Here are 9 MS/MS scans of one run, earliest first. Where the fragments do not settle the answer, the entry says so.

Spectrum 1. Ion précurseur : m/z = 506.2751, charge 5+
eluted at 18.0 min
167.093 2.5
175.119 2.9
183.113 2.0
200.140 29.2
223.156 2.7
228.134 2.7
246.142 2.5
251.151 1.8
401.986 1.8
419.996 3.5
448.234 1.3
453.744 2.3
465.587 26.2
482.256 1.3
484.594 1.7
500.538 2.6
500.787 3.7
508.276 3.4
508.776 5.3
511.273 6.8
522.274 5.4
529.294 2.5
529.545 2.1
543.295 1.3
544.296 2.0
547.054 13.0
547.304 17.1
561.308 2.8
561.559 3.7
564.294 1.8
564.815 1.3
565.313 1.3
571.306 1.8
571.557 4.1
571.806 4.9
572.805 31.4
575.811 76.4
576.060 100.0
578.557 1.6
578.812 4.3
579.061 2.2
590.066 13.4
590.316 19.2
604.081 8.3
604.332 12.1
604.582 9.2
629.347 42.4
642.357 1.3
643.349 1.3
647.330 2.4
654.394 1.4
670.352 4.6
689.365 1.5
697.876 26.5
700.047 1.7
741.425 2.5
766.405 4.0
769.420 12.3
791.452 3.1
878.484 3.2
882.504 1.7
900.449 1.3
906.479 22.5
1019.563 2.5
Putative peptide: (cam)-GLDADRLVVHHIQVNRAQC(cam)LR
How sure: 70%
Not ruled out: something else 30%
Peak labels:
y_1 175.12
a_2 200.14
b_2 228.13
y_3 448.23
y_11 3+ 465.59
y_8 2+ 508.78
y_12 3+ 511.27
y_13 3+ 544.30
y_9-NH3 2+ 564.29
y_9 2+ 572.81
y_10 2+ 629.35
y_5 647.33
y_11-NH3 2+ 689.37
y_11 2+ 697.88
y_12 2+ 766.41
y_7-NH3 900.45

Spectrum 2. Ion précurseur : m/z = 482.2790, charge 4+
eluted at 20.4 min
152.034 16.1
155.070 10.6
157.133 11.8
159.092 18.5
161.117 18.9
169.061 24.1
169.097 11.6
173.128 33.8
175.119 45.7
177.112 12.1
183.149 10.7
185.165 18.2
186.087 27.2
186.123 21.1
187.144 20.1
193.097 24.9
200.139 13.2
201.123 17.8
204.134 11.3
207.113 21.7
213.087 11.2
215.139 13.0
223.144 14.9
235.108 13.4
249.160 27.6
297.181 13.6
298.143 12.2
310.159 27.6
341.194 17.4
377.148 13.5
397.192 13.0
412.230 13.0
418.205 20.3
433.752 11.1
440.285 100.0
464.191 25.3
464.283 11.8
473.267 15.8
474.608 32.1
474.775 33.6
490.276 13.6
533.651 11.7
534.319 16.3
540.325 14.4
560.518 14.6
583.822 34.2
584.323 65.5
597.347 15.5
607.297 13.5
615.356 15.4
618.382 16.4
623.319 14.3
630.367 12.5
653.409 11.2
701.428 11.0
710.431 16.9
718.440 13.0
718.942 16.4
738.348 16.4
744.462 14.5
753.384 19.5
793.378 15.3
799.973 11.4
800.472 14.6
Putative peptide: GQAAYSIK(cam)AINVLKAHGK
How sure: 20%
Not ruled out: GQAAYSIKAINVLK(cam)AHGK 20%; something else 60%
The peaks do not settle the modification site.
Peak labels for the first candidate:
b_2-NH3 169.06
b_2 186.09
y_2-H2O 186.12
y_2 204.13
y_3 341.19
y_4 412.23
y_14 3+ 533.65
y_5 540.33
y_11 2+ 618.38
y_6 653.41
y_13 2+ 718.44
y_13 2+ M+1 718.94
y_14 2+ 799.97
y_14 2+ M+1 800.47

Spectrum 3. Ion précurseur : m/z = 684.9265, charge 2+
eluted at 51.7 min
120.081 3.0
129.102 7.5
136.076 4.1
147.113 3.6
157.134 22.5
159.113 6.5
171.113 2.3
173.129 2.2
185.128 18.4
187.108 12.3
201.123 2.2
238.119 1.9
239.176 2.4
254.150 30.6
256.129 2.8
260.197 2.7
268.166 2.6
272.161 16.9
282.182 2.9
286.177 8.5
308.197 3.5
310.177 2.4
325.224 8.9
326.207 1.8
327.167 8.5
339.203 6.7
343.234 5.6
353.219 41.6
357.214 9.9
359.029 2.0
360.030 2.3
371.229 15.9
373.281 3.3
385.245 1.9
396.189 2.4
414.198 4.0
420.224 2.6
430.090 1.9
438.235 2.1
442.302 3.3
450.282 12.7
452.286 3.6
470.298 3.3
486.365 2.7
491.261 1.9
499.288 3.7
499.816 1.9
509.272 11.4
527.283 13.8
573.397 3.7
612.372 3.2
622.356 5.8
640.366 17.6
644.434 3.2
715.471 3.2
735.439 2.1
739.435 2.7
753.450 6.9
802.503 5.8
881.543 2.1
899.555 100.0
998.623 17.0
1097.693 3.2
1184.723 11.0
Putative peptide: AISVVPSAASLIIK
How sure: 99%
Elemental formula: C63H113N15O18 | Calculated mass: 1367.8388 Da | Bonds covered: 12 of 13 | Order not fixed by the main ion series: A1-I2
Peak labels:
y_1-H2O 129.10
y_1 147.11
a_2 157.13
internal SV-CO 159.11
internal IS-CO 173.13
b_2 185.13
internal SV 187.11
internal IS 201.12
internal PSA-H2O 238.12
b_3-H2O 254.15
internal PSA 256.13
y_2 260.20
internal SVV-H2O 268.17
b_3 272.16
internal SVV 286.18
internal PSAA 327.17
a_4 343.23
b_4-H2O 353.22
b_4 371.23
y_3 373.28
internal ASLI 385.25
internal PSAAS 414.20
a_5 442.30
y_9 2+ 450.28
b_5-H2O 452.29
b_5 470.30
y_4 486.37
y_10 2+ 499.82
internal PSAASL 527.28
y_5 573.40
y_6 644.43
y_7 715.47
y_8 802.50
y_9-H2O 881.54
y_9 899.56
y_10 998.62
y_11 1097.69
y_12 1184.72

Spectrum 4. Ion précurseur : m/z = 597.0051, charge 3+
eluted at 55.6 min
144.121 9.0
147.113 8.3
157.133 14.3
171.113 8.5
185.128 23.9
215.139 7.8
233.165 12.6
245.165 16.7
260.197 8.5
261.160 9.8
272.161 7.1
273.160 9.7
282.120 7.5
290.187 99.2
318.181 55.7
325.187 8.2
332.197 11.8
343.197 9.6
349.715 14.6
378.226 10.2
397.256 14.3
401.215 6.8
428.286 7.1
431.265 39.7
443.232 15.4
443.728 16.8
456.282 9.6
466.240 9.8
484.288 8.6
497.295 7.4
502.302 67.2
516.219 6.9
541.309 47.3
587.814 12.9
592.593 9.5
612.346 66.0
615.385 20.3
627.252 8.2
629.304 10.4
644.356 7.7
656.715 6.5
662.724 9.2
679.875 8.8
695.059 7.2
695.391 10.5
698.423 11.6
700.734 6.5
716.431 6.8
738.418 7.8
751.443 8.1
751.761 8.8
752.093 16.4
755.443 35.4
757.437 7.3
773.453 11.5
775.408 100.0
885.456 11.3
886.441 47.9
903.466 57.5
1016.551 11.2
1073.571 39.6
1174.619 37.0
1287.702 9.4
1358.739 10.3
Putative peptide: (cam)-LFIALTGIQYAGSHLK
How sure: 90%
Elemental formula: C84H133N21O22 | Calculated mass: 1787.9934 Da | Bonds covered: 15 of 15 | Order not fixed by the main ion series: none
Peak labels:
y_1 147.11
internal IA-CO 157.13
b_1 171.11
internal IA 185.13
internal LT 215.14
internal FI-CO 233.17
y_2 260.20
internal FI 261.16
internal LTG 272.16
internal GSH 282.12
a_2 290.19
b_2 318.18
internal FIA 332.20
internal ALTG 343.20
y_3 397.26
b_3 431.27
y_8-H2O 2+ 443.23
y_8-NH3 2+ 443.73
y_4 484.29
b_4 502.30
y_5 541.31
y_11 2+ 587.81
y_6 612.35
b_5 615.39
y_12 2+ 644.36
y_13 2+ 679.88
b_6-H2O 698.42
b_6 716.43
b_7-H2O 755.44
b_7 773.45
y_7 775.41
y_8-H2O 885.46
y_8-NH3 886.44
y_8 903.47
y_9 1016.55
y_10 1073.57
y_11 1174.62
y_12 1287.70
y_13 1358.74

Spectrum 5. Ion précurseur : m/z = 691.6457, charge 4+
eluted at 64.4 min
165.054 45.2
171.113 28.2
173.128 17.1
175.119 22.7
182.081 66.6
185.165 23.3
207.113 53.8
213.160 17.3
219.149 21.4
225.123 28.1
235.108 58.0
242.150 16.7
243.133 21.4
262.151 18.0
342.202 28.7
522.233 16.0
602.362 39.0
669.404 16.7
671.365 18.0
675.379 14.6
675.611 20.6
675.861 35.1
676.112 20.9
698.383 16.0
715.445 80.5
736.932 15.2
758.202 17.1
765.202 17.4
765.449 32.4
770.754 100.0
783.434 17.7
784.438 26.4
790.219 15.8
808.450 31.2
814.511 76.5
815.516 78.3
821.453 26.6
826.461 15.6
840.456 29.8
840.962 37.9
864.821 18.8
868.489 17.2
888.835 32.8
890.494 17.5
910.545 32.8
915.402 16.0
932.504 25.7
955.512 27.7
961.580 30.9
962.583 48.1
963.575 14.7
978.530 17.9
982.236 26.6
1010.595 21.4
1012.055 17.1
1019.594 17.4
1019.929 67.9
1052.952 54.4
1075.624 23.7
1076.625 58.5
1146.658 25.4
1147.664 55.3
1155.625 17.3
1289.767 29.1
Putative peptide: VALQSLKIMVNGIVNHIKVDNSLEK as its M+1 isotope
How sure: 85%
Not ruled out: something else 15%
Elemental formula: C122H212N34O36S | Calculated mass: 2761.5524 Da | Bonds covered: 8 of 24 | Order not fixed by the main ion series: V1-A2, L3-Q4, S5-K7, M9-V10, G12-I13, V14-I17, K18-K25
Peak labels:
b_2 171.11
y_12 2+ 698.38
y_14 2+ 783.43
y_21 3+ 784.44
y_15 2+ 840.46
y_15 2+ M+1 840.96
y_23 3+ 864.82
y_8 932.50
y_17 2+ 955.51
y_18 2+ 1012.06

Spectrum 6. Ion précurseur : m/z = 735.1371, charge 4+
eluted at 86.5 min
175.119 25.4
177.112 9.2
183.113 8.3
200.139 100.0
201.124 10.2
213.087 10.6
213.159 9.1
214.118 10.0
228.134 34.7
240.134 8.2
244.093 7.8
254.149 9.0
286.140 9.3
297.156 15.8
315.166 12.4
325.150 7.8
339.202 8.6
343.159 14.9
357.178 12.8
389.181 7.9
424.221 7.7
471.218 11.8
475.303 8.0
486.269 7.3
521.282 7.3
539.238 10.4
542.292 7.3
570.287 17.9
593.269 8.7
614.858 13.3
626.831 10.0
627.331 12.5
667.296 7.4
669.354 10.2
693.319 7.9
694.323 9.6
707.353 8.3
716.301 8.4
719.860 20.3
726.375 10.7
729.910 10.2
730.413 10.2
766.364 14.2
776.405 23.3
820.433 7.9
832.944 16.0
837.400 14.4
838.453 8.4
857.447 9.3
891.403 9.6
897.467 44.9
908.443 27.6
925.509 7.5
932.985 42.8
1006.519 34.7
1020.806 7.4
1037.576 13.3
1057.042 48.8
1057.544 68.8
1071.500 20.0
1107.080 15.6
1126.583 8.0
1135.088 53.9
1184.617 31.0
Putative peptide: (cam)-AVEGGVVGVTFAEIIADQFARFKQGDR
How sure: 70%
Not ruled out: something else 30%
Peak labels:
y_1 175.12
internal VT-H2O 183.11
a_2 200.14
internal VT 201.12
internal GGV 214.12
b_2 228.13
internal DQ 244.09
internal VEG 286.14
internal VEGG 343.16
b_3 357.18
b_5 471.22
a_6 542.29
b_6 570.29
y_10 2+ 626.83
y_10 2+ M+1 627.33
b_7 669.35
y_12 2+ 719.86
b_8 726.38
y_13 2+ 776.41
y_14 2+ 832.94
y_15 2+ 897.47
y_16 2+ 932.99
y_17 2+ 1006.52
y_18 2+ 1057.04
y_18 2+ M+1 1057.54
b_12-H2O 1126.58
y_20 2+ 1135.09
y_21 2+ 1184.62

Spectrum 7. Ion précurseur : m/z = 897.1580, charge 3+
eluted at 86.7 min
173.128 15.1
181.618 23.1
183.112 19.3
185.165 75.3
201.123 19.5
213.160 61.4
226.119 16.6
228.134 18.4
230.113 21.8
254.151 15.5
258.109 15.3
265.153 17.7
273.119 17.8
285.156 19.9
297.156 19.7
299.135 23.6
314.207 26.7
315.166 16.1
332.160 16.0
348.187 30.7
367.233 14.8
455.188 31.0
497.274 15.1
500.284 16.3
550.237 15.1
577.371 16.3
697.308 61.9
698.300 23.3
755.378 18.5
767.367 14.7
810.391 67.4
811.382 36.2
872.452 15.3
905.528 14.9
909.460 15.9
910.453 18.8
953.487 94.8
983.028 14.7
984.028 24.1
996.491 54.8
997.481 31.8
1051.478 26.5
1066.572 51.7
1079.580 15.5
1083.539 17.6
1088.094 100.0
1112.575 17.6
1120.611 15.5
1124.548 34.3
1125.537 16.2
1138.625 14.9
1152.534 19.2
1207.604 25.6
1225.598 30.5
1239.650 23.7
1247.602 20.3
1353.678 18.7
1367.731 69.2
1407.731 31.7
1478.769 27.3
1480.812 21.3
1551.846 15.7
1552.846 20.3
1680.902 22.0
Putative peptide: LVTSNPLGNLEALSTLIGFC(cam)KISNK
How sure: 90%
Elemental formula: C119H201N31O37S | Calculated mass: 2688.4520 Da | Bonds covered: 11 of 24 | Order not fixed by the main ion series: L1-V2, S4-N5, P6-L7, G8-L10, S14-L16, G18-I22, S23-K25
Peak labels:
a_2 185.17
b_2 213.16
internal LGN 285.16
internal ISN-H2O 297.16
internal SNP 299.14
b_3 314.21
internal ISN 315.17
y_3 348.19
b_5-H2O 497.27
y_8 953.49
y_18 2+ 983.03
y_9 1066.57
y_20-NH3 2+ 1079.58
y_20 2+ 1088.09
b_11-H2O 1120.61
y_12 1367.73
y_13 1480.81
y_14 1551.85
y_14 M+1 1552.85
y_15 1680.90

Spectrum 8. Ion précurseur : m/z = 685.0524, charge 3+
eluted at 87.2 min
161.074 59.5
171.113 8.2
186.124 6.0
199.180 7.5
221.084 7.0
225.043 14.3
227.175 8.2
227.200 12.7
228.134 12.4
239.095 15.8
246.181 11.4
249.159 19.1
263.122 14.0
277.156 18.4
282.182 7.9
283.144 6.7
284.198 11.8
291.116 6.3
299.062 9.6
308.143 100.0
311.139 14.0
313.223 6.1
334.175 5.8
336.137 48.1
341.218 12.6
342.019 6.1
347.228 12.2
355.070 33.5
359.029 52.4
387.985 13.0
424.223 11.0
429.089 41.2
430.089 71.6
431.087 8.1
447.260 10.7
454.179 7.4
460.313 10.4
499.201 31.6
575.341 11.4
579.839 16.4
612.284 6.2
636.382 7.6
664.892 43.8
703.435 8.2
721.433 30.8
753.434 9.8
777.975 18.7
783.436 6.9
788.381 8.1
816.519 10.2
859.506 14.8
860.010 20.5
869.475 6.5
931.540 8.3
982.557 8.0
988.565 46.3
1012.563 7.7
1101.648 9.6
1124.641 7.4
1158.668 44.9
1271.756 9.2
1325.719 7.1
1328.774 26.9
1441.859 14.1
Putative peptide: (cam)-MFYLIGLGLGDLKDITVK
How sure: 50%
Not ruled out: M(cam)FYLIGLGLGDLKDITVK 10%; something else 40%
The peaks do not settle the modification site.
Peak labels for the first candidate:
a_1 161.07
internal IG 171.11
internal LI-CO 199.18
internal LI 227.18
internal GLG 228.13
y_2 246.18
internal YL-CO 249.16
internal YL 277.16
internal FY-CO 283.14
internal LIG 284.20
a_2 308.14
internal FY 311.14
b_2 336.14
internal IGLG 341.22
y_3 347.23
internal FYL 424.22
internal YLIG 447.26
y_4 460.31
b_3 499.20
y_5 575.34
y_11 2+ 579.84
b_4 612.28
y_12 2+ 636.38
y_13 2+ 664.89
y_6 703.44
y_14 2+ 721.43
y_15 2+ 777.98
y_7 816.52
y_16 2+ 859.51
y_16 2+ M+1 860.01
y_8 931.54
y_9 988.57
y_10 1101.65
y_11 1158.67
y_12 1271.76
y_13 1328.77
y_14 1441.86

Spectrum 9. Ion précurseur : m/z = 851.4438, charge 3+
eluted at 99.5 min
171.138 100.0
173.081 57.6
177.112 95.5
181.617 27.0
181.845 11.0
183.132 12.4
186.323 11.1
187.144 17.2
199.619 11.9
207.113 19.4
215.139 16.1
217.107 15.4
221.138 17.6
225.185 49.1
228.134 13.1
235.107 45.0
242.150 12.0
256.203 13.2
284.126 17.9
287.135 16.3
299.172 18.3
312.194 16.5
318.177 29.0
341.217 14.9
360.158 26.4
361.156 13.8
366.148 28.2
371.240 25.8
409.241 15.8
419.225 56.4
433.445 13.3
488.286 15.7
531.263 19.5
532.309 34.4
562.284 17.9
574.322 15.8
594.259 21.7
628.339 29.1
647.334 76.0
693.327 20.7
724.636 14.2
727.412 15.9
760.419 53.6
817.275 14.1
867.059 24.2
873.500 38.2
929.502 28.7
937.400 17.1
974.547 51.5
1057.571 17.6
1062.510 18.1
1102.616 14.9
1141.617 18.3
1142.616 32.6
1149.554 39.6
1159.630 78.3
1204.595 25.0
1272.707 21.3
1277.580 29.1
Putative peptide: not identified

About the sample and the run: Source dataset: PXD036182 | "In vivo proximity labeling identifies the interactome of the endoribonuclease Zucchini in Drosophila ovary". Sample organism: Drosophila melanogaster. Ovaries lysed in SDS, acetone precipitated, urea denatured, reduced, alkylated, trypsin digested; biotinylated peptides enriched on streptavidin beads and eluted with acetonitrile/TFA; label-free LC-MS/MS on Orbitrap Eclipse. The digestion used trypsin. The fragmentation method was HCD, and the measurements were made on Orbitrap Eclipse.